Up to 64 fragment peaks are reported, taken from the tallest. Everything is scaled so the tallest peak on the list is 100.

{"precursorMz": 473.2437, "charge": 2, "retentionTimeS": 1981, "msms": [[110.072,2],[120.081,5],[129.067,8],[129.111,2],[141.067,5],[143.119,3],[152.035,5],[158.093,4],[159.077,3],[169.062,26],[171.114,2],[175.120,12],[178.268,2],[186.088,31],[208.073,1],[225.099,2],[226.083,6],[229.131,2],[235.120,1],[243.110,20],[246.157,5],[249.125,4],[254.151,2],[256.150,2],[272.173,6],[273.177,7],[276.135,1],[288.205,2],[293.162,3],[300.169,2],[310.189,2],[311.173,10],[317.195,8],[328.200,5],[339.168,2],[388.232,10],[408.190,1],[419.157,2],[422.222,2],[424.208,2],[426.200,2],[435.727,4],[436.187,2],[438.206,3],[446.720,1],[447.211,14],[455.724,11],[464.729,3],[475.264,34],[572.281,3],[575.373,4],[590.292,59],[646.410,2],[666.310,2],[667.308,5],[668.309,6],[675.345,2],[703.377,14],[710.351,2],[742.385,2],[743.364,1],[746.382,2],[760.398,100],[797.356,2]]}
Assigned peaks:
internal SA-H2O 141.067
internal GL-CO 143.119
a2+ 158.093
internal SA 159.077
b2-NH3+ 169.062
internal GL 171.114
y1+ 175.120
b2+ 186.088
b3-H2O+ 225.099
b3-NH3+ 226.083
y2-NH3+ 229.131
b3+ 243.110
y2+ 246.157
y3-NH3+ 300.169
y3+ 317.195
b4-NH3+ 339.168
y4+ 388.232
y9-H2O++ 435.727
p-NH3++ 464.729
y5+ 475.264
y6-H2O+ 572.281
y6+ 590.292
y7+ 703.377
y8-H2O+ 742.385
y8-NH3+ 743.364
y8+ 760.398
Candidate peptides:
1) GQGLDSAAAR: 99%
Modifications: none; Calculated monoisotopic mass: 944.4676 Da; Matched intensity: 73%; Backbone bonds with an ion: 8 of 9; Source protein: Farnesyltranstransferase protein (RHE_PD00244, Q8KLD2); Residues: 248-257; Organism: Rhizobium etli; Residues whose order the peaks leave open: G1-Q2

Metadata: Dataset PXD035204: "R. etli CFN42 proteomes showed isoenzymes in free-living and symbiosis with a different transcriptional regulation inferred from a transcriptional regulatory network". Sample organism: Rhizobium etli CFN 42. Sample conditions: strain: CFN42; material: bacteroids from root nodules; setting: symbiosis with Phaseolus vulgaris; time: 18 days post-inoculation. The digest was prepared with trypsin. Recorded with HCD fragmentation (instrument: LTQ).